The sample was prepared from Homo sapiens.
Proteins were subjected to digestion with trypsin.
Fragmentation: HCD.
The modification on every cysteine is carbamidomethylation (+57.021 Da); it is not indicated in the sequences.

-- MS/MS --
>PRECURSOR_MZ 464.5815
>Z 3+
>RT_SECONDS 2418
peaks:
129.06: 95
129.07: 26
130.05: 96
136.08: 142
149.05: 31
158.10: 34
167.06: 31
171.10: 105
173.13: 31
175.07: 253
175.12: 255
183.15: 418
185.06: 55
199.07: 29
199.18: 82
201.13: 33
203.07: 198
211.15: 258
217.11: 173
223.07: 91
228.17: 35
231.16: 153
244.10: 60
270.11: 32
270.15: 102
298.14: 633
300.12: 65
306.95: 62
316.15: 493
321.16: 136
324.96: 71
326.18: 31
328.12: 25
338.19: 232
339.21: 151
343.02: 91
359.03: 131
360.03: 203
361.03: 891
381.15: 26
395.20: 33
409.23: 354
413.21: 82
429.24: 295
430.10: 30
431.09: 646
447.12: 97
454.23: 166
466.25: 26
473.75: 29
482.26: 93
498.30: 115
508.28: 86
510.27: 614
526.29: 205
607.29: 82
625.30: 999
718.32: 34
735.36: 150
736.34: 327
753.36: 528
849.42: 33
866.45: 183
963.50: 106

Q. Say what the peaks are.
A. 175.12 y1 | 338.19 y2 | 409.23 y3 | 510.27 y4 | 625.30 y5 | 753.36 y6 | 866.45 y7 | 963.50 y8 | 482.26 y8++ | 203.07 b2 | 316.15 b3 | 429.24 b4 | 526.29 b5 | 158.10 y1-NH3 | 321.16 y2-NH3 | 607.29 y5-H2O | 735.36 y6-H2O | 736.34 y6-NH3 | 849.42 y7-NH3 | 473.75 y8-NH3++ | 185.06 b2-H2O | 298.14 b3-H2O | 508.28 b5-H2O | 175.07 a2 | 498.30 a5 | 173.13 internal SL-CO | 183.15 internal LP-CO | 201.13 internal SL | 211.15 internal LP | 244.10 internal QD | 454.23 internal PLQD | 136.08 Imm-Y

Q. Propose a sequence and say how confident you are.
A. DSLLPLQDTAYR
Assignment confidence: 0.99